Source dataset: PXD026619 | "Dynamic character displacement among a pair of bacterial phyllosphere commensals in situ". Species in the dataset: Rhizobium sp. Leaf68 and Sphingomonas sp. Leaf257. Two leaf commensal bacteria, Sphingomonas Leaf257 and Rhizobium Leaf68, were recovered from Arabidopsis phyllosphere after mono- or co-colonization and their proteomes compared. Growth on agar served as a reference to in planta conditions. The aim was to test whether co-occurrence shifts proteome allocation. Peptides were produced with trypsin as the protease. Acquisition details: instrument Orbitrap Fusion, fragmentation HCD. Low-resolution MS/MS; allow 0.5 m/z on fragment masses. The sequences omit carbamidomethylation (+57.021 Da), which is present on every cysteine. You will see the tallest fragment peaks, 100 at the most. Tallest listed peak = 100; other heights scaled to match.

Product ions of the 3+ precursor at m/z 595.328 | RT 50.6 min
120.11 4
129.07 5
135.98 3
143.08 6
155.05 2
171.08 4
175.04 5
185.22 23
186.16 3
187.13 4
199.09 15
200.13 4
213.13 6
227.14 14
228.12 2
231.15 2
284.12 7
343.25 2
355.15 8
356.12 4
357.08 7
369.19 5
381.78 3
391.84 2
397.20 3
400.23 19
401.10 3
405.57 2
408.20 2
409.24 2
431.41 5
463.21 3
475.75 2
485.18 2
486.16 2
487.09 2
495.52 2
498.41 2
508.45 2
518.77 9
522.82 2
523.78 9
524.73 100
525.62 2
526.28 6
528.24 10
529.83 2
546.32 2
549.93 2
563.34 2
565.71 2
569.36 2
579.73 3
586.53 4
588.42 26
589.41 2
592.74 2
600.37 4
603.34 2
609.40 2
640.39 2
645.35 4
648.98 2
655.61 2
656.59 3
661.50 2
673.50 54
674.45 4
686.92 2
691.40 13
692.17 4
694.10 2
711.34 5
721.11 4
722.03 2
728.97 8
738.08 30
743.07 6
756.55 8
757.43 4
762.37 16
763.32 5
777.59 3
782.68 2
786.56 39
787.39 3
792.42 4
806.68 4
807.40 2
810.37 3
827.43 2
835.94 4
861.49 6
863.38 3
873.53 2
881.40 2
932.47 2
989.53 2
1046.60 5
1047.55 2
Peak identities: {"175.04": "y1", "400.23": "y4", "528.24": "y5", "691.40": "y6", "762.37": "y7", "861.49": "y8", "989.53": "y9", "1046.60": "y10", "523.78": "y10^2", "588.42": "y11^2", "673.50": "y13^2", "738.08": "y14^2", "786.56": "y15^2", "524.73": "y15^3", "835.94": "y16^2", "213.13": "b2", "518.77": "y15-H2O^3", "185.22": "a2", "135.98": "imm Y", "401.10": "y4+i", "763.32": "y7+i", "1047.55": "y10+i"}
Peptide call: LVPEGIEGQVAYKGPAR
Probability: 0.99
Formula: C80H130N22O24 | Monoisotopic mass: 1782.9628 Da | Explained intensity: 59% | Backbone bonds with an ion: 13 of 16 | Measured neutral mass: 1782.962 Da | Order not shown by the fragments: G5-I6, G14-A16